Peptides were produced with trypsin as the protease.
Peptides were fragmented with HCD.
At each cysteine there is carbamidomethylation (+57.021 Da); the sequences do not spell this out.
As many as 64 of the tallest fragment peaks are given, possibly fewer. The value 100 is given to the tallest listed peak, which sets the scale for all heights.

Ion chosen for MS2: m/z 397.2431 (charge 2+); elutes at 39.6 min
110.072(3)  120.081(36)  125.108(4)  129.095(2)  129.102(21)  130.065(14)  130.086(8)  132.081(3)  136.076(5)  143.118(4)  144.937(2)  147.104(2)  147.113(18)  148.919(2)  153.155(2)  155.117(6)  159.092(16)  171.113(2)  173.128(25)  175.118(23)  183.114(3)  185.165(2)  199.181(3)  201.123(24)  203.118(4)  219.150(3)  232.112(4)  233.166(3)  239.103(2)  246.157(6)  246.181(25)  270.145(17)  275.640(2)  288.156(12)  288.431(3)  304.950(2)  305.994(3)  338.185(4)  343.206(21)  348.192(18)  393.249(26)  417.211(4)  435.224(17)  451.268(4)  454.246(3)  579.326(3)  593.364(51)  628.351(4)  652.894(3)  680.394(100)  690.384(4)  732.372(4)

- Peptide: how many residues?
  Peptide length = 7 residues.

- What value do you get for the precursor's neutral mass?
  Neutral mass: 792.472 Da; formula: (m/z − 1.00728) × 2.

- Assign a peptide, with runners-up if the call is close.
  LSSLFVK
ID confidence: confident

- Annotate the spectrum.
  147.113 [y1]; 246.181 [y2]; 393.249 [y3]; 593.364 [y5]; 680.394 [y6]; 201.123 [b2]; 288.156 [b3]; 129.102 [y1-H2O]; 130.086 [y1-NH3]; 183.114 [b2-H2O]; 270.145 [b3-H2O]; 173.128 [a2]; 348.192 [SLF internal]; 435.224 [SSLF internal]; 120.081 [imm(F)]